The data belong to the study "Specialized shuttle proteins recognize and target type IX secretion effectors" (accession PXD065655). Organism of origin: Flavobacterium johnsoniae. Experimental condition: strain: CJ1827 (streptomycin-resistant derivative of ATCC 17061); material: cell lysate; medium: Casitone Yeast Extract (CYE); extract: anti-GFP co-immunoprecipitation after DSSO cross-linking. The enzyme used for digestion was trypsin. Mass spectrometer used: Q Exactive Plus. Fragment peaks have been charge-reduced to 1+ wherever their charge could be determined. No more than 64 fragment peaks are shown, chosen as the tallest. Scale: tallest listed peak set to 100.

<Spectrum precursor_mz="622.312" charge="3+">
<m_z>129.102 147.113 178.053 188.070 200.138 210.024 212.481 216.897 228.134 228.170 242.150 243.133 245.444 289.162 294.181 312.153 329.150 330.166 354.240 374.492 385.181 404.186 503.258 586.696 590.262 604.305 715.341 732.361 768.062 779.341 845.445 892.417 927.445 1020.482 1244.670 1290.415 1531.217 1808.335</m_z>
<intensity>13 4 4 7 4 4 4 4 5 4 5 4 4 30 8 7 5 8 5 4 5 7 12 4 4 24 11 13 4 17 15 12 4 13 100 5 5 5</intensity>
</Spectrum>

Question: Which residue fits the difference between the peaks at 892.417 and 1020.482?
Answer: That is a gap of 128.065, so it matches glutamine (Q) (residue mass 128.059).

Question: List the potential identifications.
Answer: DNNAHLNIQLQTVDNR, confident, 99%

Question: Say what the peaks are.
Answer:
  289.162 y2
  404.186 y3
  503.258 y4
  604.305 y5
  715.341 y6-NH3
  732.361 y6
  779.341 b7
  845.445 y7
  892.417 b8
  1020.482 b9

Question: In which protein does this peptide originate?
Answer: Membrane protein insertase YidC (yidC, A5FHA5), residues 140 to 155.

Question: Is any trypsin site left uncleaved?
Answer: It has none.

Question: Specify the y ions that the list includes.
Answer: y2, y3, y4, y5, y6 and y7.

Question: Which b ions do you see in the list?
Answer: b7, b8 and b9.